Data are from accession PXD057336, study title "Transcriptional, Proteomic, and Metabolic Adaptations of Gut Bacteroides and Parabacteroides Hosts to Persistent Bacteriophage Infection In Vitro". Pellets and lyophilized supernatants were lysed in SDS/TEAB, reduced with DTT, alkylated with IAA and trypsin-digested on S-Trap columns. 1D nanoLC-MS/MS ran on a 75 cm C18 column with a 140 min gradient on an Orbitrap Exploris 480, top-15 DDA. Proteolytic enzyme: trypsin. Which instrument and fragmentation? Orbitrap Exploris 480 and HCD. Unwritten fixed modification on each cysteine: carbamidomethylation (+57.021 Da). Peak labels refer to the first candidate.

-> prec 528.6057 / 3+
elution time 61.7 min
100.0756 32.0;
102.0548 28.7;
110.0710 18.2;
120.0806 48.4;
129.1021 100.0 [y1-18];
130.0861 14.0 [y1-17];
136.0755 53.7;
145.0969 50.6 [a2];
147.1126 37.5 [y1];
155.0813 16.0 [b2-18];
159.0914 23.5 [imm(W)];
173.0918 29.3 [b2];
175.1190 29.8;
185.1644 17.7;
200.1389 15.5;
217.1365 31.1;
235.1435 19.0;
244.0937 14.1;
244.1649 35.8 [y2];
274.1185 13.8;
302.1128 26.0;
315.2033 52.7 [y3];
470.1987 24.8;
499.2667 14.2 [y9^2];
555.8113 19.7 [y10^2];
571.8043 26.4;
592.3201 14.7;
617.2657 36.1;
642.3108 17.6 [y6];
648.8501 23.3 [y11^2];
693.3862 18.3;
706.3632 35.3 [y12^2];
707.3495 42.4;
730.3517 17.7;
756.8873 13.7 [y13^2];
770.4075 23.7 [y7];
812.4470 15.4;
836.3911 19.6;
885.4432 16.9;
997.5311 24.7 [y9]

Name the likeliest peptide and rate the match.
ATDWINLKDPDAPK
Probability correct: 99%